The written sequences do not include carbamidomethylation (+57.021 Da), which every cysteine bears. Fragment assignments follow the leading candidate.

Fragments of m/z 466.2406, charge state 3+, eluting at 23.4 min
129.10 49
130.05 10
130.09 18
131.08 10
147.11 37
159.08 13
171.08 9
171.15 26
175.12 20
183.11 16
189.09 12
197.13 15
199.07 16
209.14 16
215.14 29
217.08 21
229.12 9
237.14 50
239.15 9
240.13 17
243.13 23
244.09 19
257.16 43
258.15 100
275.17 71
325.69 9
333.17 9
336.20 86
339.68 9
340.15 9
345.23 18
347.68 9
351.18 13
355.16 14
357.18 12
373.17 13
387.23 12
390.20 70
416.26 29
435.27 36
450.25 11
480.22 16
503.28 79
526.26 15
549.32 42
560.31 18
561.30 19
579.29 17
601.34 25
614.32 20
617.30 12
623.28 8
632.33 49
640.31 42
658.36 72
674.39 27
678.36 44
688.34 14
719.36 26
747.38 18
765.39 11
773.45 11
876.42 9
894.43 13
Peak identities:
147.11: y1
275.17: y2
390.20: y3
503.28: y4
632.33: y5
719.36: y6
336.20: b3
435.27: b4
549.32: b5
678.36: b6
339.68: b6^2
765.39: b7
894.43: b8
129.10: y1-H2O
130.09: y1-NH3
257.16: y2-H2O
258.15: y2-NH3
373.17: y3-NH3
614.32: y5-H2O
351.18: y6-H2O^2
747.38: b7-H2O
876.42: b8-H2O
617.30: b11-NH3^2
171.15: a2
189.09: ES-CO internal
199.07: ES-H2O internal
209.14: VH-CO internal
215.14: EI-CO internal
217.08: ES internal
229.12: ID internal
237.14: VH internal
243.13: EI internal
244.09: NE internal
357.18: IDQ internal
450.25: VHVN internal
480.22: HVNE internal
Interpretation: VVHVNESEIDQK 99%
Elemental formula: C59H97N17O22; Precursor mass error: +0.4 ppm; Intensity explained: 69%; Bond coverage: 9 of 11; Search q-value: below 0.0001; Protein: Cell division protein FtsK (ftsK, A0AA86DY68); Species: Sulfurospirillum multivorans; Residues whose order the peaks leave open: V1-H3

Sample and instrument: Species in the dataset: Sulfurospirillum multivorans and Sulfurospirillum cavolei NBRC 109482. Recorded for this sample: material: cells; extract: crude extract, short SDS gel cleanup. Digestion protease: trypsin. Mass spectrometer: Orbitrap Fusion. Fragmentation method: HCD.